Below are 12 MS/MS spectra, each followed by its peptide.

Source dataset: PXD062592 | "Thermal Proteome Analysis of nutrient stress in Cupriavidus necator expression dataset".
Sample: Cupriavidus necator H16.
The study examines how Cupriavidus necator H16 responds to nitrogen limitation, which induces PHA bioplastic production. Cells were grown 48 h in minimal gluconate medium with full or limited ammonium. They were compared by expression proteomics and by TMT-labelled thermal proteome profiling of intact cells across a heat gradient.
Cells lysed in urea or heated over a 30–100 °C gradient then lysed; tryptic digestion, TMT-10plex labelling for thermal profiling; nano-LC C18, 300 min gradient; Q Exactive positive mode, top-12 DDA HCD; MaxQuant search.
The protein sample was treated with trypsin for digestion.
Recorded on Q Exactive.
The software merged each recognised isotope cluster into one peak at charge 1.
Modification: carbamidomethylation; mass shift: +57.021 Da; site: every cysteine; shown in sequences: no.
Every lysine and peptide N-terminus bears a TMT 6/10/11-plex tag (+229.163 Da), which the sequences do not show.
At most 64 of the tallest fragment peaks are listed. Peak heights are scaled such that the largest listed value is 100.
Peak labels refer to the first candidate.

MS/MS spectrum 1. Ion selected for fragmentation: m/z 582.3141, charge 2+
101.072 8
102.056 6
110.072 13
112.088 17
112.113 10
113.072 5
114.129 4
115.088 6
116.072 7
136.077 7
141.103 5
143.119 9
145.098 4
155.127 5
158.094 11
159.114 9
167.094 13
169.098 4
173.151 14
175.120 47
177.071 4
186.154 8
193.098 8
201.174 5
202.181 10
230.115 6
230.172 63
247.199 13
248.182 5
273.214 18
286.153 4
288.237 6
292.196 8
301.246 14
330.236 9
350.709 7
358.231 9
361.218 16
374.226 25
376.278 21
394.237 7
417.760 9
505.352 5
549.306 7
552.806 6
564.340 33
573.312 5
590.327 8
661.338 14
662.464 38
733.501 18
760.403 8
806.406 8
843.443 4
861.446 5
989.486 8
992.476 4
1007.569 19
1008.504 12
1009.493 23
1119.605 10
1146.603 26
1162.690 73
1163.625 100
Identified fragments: 101.072 Q immonium; 102.056 E immonium; 112.088 R-NH3 immonium; 158.094 y1-NH3; 175.120 y1; 230.172 whole tag; 286.153 y2-NH3; 330.236 a1; 358.231 b1; 573.312 prec-H2O++; 590.327 y5; 661.338 b4; 760.403 b5; 806.406 y7; 843.443 b6-H2O; 861.446 b6; 1163.625 prec
Leading candidate: QSESVTQR, 0.85
Precursor error: -0.7 ppm
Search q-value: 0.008
Neutral mass: 1162.614 Da

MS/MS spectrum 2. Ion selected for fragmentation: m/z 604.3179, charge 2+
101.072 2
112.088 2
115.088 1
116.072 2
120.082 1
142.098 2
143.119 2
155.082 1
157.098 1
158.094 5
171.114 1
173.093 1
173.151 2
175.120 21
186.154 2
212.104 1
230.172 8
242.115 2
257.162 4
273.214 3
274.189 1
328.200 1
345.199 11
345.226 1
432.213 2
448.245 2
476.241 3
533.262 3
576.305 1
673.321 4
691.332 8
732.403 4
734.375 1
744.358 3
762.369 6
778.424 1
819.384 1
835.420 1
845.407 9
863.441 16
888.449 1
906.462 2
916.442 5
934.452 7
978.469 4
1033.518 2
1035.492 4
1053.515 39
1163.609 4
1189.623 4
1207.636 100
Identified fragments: 112.088 R-NH3 immonium; 158.094 y1-NH3; 175.120 y1; 230.172 whole tag; 257.162 y2-NH3; 274.189 y2; 328.200 y3-NH3; 345.199 b1; 345.226 y3; 448.245 a2; 476.241 b2; 533.262 b3; 673.321 b5-H2O; 691.332 b5; 732.403 y8; 734.375 a6; 744.358 b6-H2O; 762.369 b6; 845.407 b7-H2O; 863.441 y9; 906.462 a8; 916.442 b8-H2O; 934.452 b8; 1033.518 b9; 1207.636 prec
Leading candidate: DMGASATAVR, 0.99
Precursor error: -1.4 ppm
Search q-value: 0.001
Neutral mass: 1206.621 Da

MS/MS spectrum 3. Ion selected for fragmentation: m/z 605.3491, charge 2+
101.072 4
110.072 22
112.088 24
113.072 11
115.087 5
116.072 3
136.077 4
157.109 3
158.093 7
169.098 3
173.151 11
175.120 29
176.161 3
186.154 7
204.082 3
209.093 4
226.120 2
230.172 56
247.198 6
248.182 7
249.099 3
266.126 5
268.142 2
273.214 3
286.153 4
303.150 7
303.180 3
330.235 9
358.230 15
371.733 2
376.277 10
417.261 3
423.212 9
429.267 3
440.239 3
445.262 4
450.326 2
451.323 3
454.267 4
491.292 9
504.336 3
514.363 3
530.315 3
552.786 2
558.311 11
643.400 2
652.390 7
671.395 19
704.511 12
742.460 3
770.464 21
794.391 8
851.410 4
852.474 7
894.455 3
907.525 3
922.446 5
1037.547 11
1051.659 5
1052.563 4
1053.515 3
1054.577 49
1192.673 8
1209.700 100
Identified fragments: 101.072 Q immonium; 110.072 H immonium; 112.088 R-NH3 immonium; 157.109 y1-H2O; 158.093 y1-NH3; 175.120 y1; 230.172 whole tag; 286.153 y2-NH3; 303.180 y2; 330.235 a1; 358.230 b1; 423.212 y3-NH3; 429.267 b2; 440.239 y3; 445.262 b6-H2O++; 454.267 b6++; 530.315 a3; 558.311 b3; 643.400 a4; 652.390 y5; 671.395 b4; 770.464 b5; 852.474 y7; 907.525 b6; 1209.700 prec
Leading candidate: QAELVHQR, 0.95
Precursor error: +0.7 ppm
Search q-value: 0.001
Neutral mass: 1208.684 Da

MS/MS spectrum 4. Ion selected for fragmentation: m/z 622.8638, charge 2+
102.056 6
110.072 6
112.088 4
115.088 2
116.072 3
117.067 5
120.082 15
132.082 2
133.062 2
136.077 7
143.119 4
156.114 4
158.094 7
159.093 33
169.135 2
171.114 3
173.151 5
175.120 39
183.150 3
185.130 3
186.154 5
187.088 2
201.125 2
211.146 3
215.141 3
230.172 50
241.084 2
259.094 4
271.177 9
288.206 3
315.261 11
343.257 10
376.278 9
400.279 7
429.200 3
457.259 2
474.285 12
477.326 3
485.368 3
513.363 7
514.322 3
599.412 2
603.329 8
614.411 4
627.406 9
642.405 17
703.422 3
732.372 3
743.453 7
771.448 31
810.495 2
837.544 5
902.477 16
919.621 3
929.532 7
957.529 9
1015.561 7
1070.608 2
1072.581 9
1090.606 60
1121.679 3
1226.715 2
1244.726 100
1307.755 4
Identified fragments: 102.056 E immonium; 112.088 R-NH3 immonium; 158.094 y1-NH3; 159.093 W immonium; 175.120 y1; 230.172 whole tag; 271.177 y2-NH3; 288.206 y2; 315.261 a1; 343.257 b1; 400.279 b2; 429.200 internal GLEE; 457.259 y3-NH3; 474.285 y3; 485.368 a3; 513.363 b3; 603.329 y4; 614.411 a4; 642.405 b4; 732.372 y5; 743.453 a5; 771.448 b5; 902.477 y7; 929.532 a6; 957.529 b6; 1070.608 b7; 1244.726 prec
Leading candidate: IGLEEWLR, 0.98
Precursor error: +0.2 ppm
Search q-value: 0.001
Neutral mass: 1243.713 Da

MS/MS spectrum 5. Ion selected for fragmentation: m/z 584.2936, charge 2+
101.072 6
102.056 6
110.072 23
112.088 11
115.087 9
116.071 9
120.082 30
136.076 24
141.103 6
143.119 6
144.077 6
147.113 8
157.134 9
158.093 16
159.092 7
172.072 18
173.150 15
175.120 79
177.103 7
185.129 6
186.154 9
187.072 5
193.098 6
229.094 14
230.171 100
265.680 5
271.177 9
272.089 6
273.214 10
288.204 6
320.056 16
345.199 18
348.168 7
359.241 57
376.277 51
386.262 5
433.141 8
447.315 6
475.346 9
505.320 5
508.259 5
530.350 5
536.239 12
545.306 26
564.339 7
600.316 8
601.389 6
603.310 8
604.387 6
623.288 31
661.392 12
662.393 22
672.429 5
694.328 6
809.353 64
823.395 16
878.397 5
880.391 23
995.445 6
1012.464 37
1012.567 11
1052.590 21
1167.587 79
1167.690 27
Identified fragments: 112.088 R-NH3 immonium; 136.076 Y immonium; 158.093 y1-NH3; 175.120 y1; 230.171 whole tag; 271.177 y2-NH3; 288.204 y2; 345.199 b1; 359.241 y3; 508.259 b2; 545.306 y5; 623.288 b3; 694.328 b4; 809.353 b5; 823.395 y7; 880.391 b6; 1167.587 prec
Leading candidate: DYDADALR, 0.95
Precursor error: -3.8 ppm
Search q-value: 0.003
Neutral mass: 1166.573 Da

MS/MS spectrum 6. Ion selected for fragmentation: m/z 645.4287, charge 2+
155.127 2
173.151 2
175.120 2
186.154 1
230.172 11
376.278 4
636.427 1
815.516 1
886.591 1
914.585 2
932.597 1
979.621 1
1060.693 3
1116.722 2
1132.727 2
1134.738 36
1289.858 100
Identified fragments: 230.172 whole tag; 376.278 y1; 636.427 prec-H2O++; 815.516 b5; 886.591 a6; 914.585 b6; 1289.858 prec
Leading candidate: GKGGGVK, 0.90
Precursor error: -0.5 ppm
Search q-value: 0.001
Neutral mass: 1288.843 Da

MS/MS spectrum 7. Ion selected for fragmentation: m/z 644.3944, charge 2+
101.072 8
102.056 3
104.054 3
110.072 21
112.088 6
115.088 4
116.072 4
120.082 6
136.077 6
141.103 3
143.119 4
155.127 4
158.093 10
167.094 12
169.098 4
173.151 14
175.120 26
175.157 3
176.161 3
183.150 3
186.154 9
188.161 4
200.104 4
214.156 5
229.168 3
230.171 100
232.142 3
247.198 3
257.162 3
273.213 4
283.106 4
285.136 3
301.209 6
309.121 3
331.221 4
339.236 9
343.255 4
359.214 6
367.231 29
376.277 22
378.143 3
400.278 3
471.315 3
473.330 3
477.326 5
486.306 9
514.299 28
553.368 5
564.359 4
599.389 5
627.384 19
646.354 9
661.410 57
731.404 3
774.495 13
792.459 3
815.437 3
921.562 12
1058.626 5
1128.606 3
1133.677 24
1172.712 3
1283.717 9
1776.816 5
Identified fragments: 110.072 H immonium; 120.082 F immonium; 230.171 whole tag; 339.236 a1; 367.231 b1; 376.277 y1; 477.326 y2; 486.306 a2; 514.299 b2; 564.359 y3; 599.389 a3; 627.384 b3; 661.410 y4; 774.495 y5; 921.562 y6
Leading candidate: HFLPSTK, 0.99
Precursor error: -0.8 ppm
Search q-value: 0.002
Neutral mass: 1286.774 Da

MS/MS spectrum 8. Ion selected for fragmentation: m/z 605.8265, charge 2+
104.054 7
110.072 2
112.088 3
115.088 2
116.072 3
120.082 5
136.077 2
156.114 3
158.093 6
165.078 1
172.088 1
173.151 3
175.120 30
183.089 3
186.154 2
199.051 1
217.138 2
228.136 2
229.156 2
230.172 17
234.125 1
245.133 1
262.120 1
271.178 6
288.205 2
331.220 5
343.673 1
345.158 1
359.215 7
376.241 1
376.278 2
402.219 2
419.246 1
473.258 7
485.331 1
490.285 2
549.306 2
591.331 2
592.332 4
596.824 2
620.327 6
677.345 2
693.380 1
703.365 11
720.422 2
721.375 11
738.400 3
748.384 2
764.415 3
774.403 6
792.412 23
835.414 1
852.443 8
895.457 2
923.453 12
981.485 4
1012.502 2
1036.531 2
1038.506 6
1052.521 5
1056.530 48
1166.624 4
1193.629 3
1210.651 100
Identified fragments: 104.054 M immonium; 112.088 R-NH3 immonium; 120.082 F immonium; 158.093 y1-NH3; 175.120 y1; 217.138 internal ML-CO; 230.172 whole tag; 234.125 internal NF-CO; 245.133 internal ML; 262.120 internal NF; 271.178 y2-NH3; 288.205 y2; 331.220 a1; 359.215 b1; 402.219 y3-NH3; 419.246 y3; 473.258 b2; 490.285 y4; 591.331 y5; 592.332 a3; 596.824 prec-H2O++; 620.327 b3; 693.380 a4; 703.365 b4-H2O; 721.375 b4; 738.400 y6; 764.415 a5; 774.403 b5-H2O; 792.412 b5; 835.414 y7-NH3; 852.443 y7; 895.457 a6; 923.453 b6; 1036.531 b7; 1210.651 prec
Leading candidate: ENFTAMLR, 0.99
Precursor error: +0.5 ppm
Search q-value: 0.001
Neutral mass: 1209.638 Da

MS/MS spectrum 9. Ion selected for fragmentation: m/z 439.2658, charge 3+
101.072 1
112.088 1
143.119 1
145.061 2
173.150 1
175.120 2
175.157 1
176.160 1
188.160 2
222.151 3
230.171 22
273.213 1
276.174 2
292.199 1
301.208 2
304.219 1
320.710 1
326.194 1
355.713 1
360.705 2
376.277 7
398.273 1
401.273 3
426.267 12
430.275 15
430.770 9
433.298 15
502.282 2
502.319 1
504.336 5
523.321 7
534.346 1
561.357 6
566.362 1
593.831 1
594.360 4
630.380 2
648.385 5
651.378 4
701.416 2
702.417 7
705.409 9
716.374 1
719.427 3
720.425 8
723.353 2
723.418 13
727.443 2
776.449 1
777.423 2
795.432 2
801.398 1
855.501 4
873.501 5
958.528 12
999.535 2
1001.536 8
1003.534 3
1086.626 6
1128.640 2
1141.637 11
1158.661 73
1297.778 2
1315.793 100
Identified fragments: 112.088 R-NH3 immonium; 222.151 b2++; 230.171 whole tag; 326.194 b5-NH3++; 376.277 y1; 426.267 b2-NH3; 433.298 y2; 504.336 y3; 523.321 b3-NH3; 561.357 y4; 594.360 b4-NH3; 630.380 y5-H2O; 648.385 y5; 651.378 b5-NH3; 705.409 y6; 776.449 y7; 795.432 b7-NH3; 873.501 y8; 1315.793 prec
Leading candidate: GRPAGSGAGK, 0.99
Precursor error: -1.4 ppm
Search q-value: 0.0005
Neutral mass: 1314.776 Da

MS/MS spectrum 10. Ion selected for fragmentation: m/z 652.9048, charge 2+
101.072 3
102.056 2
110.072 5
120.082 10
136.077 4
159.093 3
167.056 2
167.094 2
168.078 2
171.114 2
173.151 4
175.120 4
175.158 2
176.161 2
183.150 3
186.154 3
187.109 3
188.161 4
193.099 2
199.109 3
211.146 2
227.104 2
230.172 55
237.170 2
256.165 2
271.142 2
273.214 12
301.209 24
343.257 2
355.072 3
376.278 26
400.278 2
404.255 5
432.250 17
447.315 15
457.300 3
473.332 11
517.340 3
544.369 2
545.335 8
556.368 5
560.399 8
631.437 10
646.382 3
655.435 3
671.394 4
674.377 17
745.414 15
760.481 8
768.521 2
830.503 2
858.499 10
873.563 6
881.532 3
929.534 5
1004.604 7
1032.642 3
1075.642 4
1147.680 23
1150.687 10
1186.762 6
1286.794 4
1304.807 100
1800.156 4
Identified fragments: 102.056 E immonium; 230.172 whole tag; 256.165 internal ALA; 273.214 a1; 301.209 b1; 376.278 y1; 404.255 a2; 432.250 b2; 447.315 y2; 517.340 a3; 545.335 b3; 560.399 y3; 631.437 y4; 646.382 a4; 674.377 b4; 745.414 b5; 760.481 y5; 830.503 a6; 858.499 b6; 873.563 y6; 929.534 b7; 1004.604 y7; 1304.807 prec
Leading candidate: AMLEALAK, 0.99
Precursor error: +0.8 ppm
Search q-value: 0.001
Neutral mass: 1303.795 Da

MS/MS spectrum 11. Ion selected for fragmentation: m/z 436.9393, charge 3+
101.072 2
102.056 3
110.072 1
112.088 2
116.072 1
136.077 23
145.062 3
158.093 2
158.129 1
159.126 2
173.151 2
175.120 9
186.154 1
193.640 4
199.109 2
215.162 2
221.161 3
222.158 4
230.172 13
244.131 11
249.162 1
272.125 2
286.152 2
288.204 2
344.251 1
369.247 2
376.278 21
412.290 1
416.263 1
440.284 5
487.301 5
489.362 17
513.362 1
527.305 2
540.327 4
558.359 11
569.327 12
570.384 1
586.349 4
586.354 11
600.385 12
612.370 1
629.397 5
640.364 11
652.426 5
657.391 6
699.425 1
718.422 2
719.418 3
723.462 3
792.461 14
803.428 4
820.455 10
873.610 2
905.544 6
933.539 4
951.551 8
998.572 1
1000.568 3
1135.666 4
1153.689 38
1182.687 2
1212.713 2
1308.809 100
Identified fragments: 102.056 E immonium; 112.088 R-NH3 immonium; 136.077 Y immonium; 193.640 b1++; 230.172 whole tag; 272.125 internal AEA; 376.278 y1; 440.284 b2-NH3; 489.362 y2; 558.359 a3; 569.327 b3-NH3; 586.349 b3; 629.397 a4; 640.364 b4-NH3; 652.426 y3; 657.391 b4; 723.462 y4; 792.461 a5; 803.428 b5-NH3; 820.455 b5; 905.544 a6; 933.539 b6; 1308.809 prec
Leading candidate: RAEAYLK, 0.99
Precursor error: -0.5 ppm
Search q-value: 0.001
Neutral mass: 1307.796 Da

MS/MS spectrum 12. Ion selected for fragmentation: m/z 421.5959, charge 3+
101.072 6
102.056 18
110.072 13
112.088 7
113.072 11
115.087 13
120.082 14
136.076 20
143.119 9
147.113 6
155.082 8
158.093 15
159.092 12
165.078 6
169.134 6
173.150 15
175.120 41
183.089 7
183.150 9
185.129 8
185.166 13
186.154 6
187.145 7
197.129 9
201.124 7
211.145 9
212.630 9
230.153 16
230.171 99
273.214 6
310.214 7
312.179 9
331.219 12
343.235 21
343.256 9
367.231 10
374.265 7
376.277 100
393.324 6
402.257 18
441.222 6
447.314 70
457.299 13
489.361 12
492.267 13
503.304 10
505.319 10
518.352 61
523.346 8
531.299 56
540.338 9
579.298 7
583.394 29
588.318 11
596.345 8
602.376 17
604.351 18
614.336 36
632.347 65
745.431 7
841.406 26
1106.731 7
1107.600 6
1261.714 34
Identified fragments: 102.056 E immonium; 230.171 whole tag; 331.219 b1; 374.265 a2; 376.277 y1; 402.257 b2; 447.314 y2; 503.304 a3; 518.352 y3; 531.299 b3; 604.351 a4; 614.336 b4-H2O; 632.347 b4; 745.431 b5
Leading candidate: TAETIAAK, 0.99
Precursor error: +0.9 ppm
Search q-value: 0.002
Neutral mass: 1261.766 Da